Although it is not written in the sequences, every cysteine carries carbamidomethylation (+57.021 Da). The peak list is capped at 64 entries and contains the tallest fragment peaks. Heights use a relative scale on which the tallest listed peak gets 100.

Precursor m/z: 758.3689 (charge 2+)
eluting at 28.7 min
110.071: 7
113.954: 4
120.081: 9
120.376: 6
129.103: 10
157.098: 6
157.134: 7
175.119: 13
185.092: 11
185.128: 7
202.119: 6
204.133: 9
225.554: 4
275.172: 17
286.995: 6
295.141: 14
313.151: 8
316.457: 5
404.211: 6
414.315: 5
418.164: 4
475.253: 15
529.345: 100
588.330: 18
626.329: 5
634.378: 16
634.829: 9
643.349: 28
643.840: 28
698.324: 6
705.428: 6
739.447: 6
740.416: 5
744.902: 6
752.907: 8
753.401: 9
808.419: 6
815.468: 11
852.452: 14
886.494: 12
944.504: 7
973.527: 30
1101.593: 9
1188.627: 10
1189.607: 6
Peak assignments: -
Best match: unknown

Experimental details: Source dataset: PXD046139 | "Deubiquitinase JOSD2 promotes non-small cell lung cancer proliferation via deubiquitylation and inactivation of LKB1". The sample comes from Homo sapiens. Conditions of this sample: material: cell lysate affinity pull-down. The enzyme used for digestion was trypsin. The peptide ions were fragmented by HCD; the mass spectrometer was Q Exactive Plus.